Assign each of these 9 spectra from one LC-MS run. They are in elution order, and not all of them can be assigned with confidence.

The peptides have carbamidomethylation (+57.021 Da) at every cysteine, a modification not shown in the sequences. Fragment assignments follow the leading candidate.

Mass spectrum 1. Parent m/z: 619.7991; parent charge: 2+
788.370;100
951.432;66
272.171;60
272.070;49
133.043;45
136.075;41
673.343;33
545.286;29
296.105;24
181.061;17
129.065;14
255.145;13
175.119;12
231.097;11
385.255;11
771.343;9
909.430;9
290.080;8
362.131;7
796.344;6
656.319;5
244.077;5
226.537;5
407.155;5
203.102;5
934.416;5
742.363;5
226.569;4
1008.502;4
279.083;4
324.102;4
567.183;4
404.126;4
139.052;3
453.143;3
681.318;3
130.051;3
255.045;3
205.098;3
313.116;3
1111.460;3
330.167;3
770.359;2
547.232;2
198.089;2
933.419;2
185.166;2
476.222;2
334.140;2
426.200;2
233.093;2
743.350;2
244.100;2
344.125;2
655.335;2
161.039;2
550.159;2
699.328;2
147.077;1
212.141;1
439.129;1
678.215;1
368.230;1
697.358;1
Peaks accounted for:
y1 175.119
y5 681.318
y6 796.344
y7 909.430
y8 1008.502
b2 231.097
b3 330.167
a2 203.102
Y immonium 136.075
Likeliest peptide: TEVIDYDEVR (confidence 0.50); alternatively other (confidence 0.50)

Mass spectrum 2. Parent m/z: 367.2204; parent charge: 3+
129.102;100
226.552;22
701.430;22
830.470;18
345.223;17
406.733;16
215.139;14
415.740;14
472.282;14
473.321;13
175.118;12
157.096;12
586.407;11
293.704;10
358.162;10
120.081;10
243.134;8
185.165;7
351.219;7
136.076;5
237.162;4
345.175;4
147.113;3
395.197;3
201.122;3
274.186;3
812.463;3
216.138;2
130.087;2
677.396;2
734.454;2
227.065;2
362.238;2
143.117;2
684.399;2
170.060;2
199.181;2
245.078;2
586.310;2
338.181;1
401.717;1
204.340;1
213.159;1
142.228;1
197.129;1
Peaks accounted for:
y1 175.118
y2 274.186
y3 345.223
y4 473.321
y4(2+) 237.162
y5 586.407
y5(2+) 293.704
y6 701.430
y6(2+) 351.219
y7 830.470
y7(2+) 415.740
y8(2+) 472.282
b2 157.096
y6-NH3 684.399
y7-H2O 812.463
y7-H2O(2+) 406.733
a2 129.102
int VI-CO 185.165
int VI 213.159
int IE-CO 215.139
int ED-H2O 227.065
int IE 243.134
int ED 245.078
int IED 358.162
Likeliest peptide: GVIEDLKAVR (confidence 0.99)
Mods: none
Elemental formula: C48H86N14O15
Precursor mass error: -0.3 ppm
Termini: one end was not made by the enzyme

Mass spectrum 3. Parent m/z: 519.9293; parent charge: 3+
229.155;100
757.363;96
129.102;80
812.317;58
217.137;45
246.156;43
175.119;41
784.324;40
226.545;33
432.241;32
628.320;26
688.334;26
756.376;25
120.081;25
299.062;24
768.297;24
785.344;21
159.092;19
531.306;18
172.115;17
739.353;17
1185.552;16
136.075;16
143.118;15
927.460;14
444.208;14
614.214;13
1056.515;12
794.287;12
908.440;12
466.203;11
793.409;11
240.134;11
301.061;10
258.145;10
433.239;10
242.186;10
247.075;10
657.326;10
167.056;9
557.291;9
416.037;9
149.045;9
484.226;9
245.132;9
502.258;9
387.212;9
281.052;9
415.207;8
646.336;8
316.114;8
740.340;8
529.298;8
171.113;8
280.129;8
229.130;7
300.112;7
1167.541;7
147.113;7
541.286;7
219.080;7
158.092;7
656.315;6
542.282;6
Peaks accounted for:
y1 175.119
y2 246.156
y4 531.306
y5 628.320
y6 757.363
y8 927.460
y9 1056.515
y10 1185.552
y11(2+) 657.326
b2 245.132
b6 688.334
y1-NH3 158.092
y2-NH3 229.130
y3-NH3 415.207
y6-H2O 739.353
y6-NH3 740.340
y10-H2O 1167.541
a2 217.137
int EEG 316.114
int KEEG 444.208
W immonium 159.092
Likeliest peptide: MLKEEGIEN[Ammonia-loss]VWAR (confidence 0.75); alternatively other (confidence 0.25)

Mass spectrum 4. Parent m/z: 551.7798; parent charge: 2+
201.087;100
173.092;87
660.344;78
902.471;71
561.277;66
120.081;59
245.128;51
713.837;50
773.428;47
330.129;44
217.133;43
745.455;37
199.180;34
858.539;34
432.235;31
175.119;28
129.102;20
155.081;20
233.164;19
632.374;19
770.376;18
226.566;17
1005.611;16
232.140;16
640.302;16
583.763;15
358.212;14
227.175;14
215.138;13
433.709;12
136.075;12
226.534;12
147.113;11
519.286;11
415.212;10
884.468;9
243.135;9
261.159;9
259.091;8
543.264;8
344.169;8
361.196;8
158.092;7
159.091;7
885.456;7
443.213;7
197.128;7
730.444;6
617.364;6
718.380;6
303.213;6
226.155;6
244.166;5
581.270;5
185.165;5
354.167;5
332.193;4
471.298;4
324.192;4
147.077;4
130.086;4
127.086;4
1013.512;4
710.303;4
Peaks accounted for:
y1 175.119
y2 361.196
y3 432.235
y4 561.277
y5 660.344
y6 773.428
y7 902.471
b2 201.087
b3 330.129
b4 443.213
y1-NH3 158.092
y2-NH3 344.169
y3-NH3 415.212
y7-H2O 884.468
y8-H2O 1013.512
a2 173.092
parent-NH3(2+) 543.264
int EL-CO 215.138
int EL 243.135
int EE 259.091
W immonium 159.091
Likeliest peptide: AEELVEAWR (confidence 0.99)
Mods: none
Elemental formula: C49H75N13O16
Precursor mass error: -0.4 ppm
Termini: one end was not made by the enzyme

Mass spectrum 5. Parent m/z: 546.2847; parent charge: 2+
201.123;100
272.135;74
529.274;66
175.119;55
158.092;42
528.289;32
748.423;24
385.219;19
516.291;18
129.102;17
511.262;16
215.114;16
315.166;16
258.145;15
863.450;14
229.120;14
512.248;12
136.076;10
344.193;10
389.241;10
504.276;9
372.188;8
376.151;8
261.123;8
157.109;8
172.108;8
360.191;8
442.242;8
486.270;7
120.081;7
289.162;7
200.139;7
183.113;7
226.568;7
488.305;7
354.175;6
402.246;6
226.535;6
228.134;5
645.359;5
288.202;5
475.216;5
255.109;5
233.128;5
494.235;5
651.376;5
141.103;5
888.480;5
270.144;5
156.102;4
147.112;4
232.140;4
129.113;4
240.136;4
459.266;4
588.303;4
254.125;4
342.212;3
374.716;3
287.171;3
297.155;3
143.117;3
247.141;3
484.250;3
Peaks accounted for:
y1 147.112
y3 389.241
y4 488.305
y5 651.376
y6 748.423
y6(2+) 374.716
y7 863.450
b2 229.120
y1-H2O 129.102
y2-H2O 258.145
a2 201.123
int PYV 360.191
int DPY 376.151
int DPYV 475.216
Y immonium 136.076
Likeliest peptide: DIDPYVLEK (confidence 0.90)
Mods: none
Elemental formula: C50H78N10O17
Precursor mass error: +0.2 ppm
Termini: one end was not made by the enzyme

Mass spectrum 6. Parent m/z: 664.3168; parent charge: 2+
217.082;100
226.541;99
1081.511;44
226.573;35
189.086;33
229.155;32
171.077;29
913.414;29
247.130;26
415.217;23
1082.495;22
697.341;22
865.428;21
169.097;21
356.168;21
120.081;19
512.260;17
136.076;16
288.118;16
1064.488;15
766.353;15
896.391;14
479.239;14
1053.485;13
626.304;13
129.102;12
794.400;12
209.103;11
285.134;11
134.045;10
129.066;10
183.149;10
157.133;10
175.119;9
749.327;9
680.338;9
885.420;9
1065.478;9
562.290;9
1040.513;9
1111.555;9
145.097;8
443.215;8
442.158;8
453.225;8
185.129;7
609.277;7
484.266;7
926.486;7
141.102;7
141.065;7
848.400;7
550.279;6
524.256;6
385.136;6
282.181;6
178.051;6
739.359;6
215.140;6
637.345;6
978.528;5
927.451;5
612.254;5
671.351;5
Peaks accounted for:
y1 134.045
y2 247.130
y4 415.217
y5 562.290
y9 926.486
y10 1040.513
y11 1111.555
b2 217.082
b3 288.118
b8 766.353
b9 913.414
b11 1081.511
b4-NH3 385.136
b5-NH3 442.158
b7-NH3 612.254
b8-NH3 749.327
b9-NH3 896.391
b11-NH3 1064.488
a2 189.086
a9 885.420
int PAI 282.181
int AHFP 453.225
F immonium 120.081
Likeliest peptide: TDANGVAHFPAID (confidence 0.99)
Mods: none
Elemental formula: C58H86N16O20
Precursor mass error: -1.0 ppm
Termini: one end was not made by the enzyme

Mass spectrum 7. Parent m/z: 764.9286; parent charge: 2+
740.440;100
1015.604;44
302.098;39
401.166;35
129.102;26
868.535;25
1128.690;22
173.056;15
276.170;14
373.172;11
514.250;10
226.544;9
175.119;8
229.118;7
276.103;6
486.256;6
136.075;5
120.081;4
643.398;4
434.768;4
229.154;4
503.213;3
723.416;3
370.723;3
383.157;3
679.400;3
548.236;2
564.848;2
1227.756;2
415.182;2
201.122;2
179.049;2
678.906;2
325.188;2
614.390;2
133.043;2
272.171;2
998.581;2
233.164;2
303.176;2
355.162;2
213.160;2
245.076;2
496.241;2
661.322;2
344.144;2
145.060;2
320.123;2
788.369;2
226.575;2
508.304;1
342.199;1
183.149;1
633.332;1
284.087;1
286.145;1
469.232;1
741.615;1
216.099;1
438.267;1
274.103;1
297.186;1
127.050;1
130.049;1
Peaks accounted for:
y1 175.119
y2 303.176
y7 740.440
y7(2+) 370.723
y8 868.535
y8(2+) 434.768
y9 1015.604
y9(2+) 508.304
y10 1128.690
y10(2+) 564.848
y11 1227.756
y12(2+) 678.906
b2 173.056
b3 302.098
b4 401.166
b5 514.250
b6 661.322
y7-NH3 723.416
y9-NH3 998.581
b3-H2O 284.087
b4-H2O 383.157
b5-H2O 496.241
a2 145.060
a3 274.103
a4 373.172
a5 486.256
int EV-CO 201.122
int VI 213.160
int EV 229.118
int DE 245.076
int FK 276.170
int PGGI 325.188
int EVI 342.199
int DEV 344.144
F immonium 120.081
Likeliest peptide: GDEVIFKPGGIIQR (confidence 0.99)
Mods: none
Elemental formula: C69H113N19O20
Precursor mass error: +1.1 ppm
Termini: one end was not made by the enzyme

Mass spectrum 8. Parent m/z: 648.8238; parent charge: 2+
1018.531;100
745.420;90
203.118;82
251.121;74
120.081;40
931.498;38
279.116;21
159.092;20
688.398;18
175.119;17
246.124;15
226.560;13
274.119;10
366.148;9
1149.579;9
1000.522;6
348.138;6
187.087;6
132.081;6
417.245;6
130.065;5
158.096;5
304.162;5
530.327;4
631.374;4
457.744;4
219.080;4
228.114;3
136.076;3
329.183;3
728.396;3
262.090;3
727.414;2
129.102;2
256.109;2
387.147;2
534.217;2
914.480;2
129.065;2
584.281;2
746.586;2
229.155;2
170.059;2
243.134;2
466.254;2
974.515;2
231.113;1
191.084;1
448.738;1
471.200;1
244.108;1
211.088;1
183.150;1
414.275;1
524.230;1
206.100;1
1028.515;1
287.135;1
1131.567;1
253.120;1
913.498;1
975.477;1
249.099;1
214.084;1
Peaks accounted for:
y1 175.119
y2 304.162
y3 417.245
y4 530.327
y5 631.374
y6 688.398
y7 745.420
y8 931.498
y8(2+) 466.254
y9 1018.531
y10 1149.579
b2 279.116
b3 366.148
y2-NH3 287.135
y7-H2O 727.414
y7-NH3 728.396
y8-NH3 914.480
y8-NH3(2+) 457.744
y9-H2O 1000.522
y10-H2O 1131.567
b3-H2O 348.138
b4-H2O 534.217
b9-H2O 975.477
a2 251.121
int MS-CO 191.084
int MS 219.080
int IE 243.134
int WG 244.108
int SW-CO 246.124
int SW-H2O 256.109
int SW 274.119
int GGTL 329.183
F immonium 120.081
W immonium 159.092
Likeliest peptide: FMSWGGTLIER (confidence 0.99)
Mods: none
Elemental formula: C59H89N15O16S
Precursor mass error: -0.2 ppm
Termini: one end was not made by the enzyme

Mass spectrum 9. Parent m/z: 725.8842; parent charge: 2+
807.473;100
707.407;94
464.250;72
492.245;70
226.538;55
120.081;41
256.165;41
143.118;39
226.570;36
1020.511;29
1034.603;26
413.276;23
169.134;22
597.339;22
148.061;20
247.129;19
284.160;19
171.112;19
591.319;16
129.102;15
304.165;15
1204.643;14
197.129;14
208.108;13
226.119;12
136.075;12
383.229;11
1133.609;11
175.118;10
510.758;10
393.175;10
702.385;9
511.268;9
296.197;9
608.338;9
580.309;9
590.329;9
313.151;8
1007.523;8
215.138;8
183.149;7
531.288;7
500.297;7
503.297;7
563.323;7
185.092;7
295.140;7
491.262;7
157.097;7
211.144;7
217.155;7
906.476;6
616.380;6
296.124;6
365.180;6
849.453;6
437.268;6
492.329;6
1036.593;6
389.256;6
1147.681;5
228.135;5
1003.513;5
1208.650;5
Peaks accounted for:
y1 148.061
y2 247.129
b6 702.385
b7 849.453
b9 1020.511
b9(2+) 510.758
b10 1133.609
b11 1204.643
F immonium 120.081
Likeliest peptide: KMIDTLFNGLAVE (confidence 0.85); alternatively other (confidence 0.15)
Mods: none
Elemental formula: C65H107N15O20S
Precursor mass error: +0.1 ppm
Termini: one end was not made by the enzyme

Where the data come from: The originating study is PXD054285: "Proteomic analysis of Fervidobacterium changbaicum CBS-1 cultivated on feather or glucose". Organism(s): Fervidobacterium changbaicum. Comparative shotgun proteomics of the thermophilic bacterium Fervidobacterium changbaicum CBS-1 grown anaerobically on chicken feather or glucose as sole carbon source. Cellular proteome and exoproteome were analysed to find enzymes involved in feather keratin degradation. Conditions of this sample: strain: CBS-1; genome: CP026721. Digested with trypsin. MS/MS acquired on Orbitrap Exploris 480.